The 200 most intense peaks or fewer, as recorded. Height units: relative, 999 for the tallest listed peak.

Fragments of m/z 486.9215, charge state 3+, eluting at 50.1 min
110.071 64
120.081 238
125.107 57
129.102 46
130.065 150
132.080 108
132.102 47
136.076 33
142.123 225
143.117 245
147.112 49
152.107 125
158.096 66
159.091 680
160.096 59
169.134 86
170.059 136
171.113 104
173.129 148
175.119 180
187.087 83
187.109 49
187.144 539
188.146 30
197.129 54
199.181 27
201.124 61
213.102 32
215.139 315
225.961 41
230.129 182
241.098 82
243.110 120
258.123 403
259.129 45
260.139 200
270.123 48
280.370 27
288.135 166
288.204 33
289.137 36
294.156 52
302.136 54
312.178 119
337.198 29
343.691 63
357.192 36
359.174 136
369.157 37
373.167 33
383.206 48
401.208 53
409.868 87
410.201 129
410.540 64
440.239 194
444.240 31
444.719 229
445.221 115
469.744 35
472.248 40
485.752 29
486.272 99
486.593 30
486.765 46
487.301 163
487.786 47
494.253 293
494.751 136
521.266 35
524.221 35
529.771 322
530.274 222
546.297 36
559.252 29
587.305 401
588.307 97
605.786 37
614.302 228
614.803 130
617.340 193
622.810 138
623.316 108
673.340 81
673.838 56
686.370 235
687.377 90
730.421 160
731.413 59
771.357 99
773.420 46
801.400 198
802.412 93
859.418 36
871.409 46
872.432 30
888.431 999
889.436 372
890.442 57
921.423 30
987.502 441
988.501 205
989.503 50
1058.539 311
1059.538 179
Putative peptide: LTWAVSDVFQHR, probability 99%
Mods: none | Formula: C67H99N19O18 | Calculated monoisotopic mass: 1457.7415 Da | Precursor error: +0.8 ppm | Bonds covered: 11 of 11 | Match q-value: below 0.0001 | Residues the ladder does not order: none
Fragment ions: 175.119 y(1), 312.178 y(2), 440.239 y(3), 587.305 y(4), 294.156 y(4)++, 686.370 y(5), 343.691 y(5)++, 801.400 y(6), 401.208 y(6)++, 888.431 y(7), 444.719 y(7)++, 987.502 y(8), 494.253 y(8)++, 1058.539 y(9), 529.771 y(9)++, 622.810 y(10)++, 673.340 y(11)++, 215.139 b(2), 871.409 y(7)-NH3, 614.302 y(10)-NH3++, 197.129 b(2)-H2O, 383.206 b(3)-H2O, 187.144 a(2), 143.117 int. AV-CO, 171.113 int. AV, 187.109 int. VS, 230.129 int. WA-CO, 258.123 int. WA, 260.139 int. TW-CO, 270.123 int. TW-H2O, 288.135 int. TW, 302.136 int. VSD, 357.192 int. WAV, 359.174 int. TWA, 110.071 Imm-H, 120.081 Imm-F, 159.091 Imm-W, 160.096 Imm-W 13C, 188.146 a(2) 13C, 259.129 int. WA 13C, 289.137 int. TW 13C, 445.221 y(7)++ 13C, 494.751 y(8)++ 13C, 530.274 y(9)++ 13C, 588.307 y(4) 13C, 614.803 y(10)-NH3++ 13C, 623.316 y(10)++ 13C, 673.838 y(11)++ 13C, 687.377 y(5) 13C, 889.436 y(7) 13C, 890.442 y(7) 13C2, 988.501 y(8) 13C, 989.503 y(8) 13C2, 1059.538 y(9) 13C

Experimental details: Biological source: Scophthalmus maximus. Sample details: material: liver lipid droplets; time: 48 hours post-injection; treatment: PBS injection (control). The peptides result from digestion with trypsin. The instrument in this experiment was Q Exactive HF; ions were fragmented by HCD.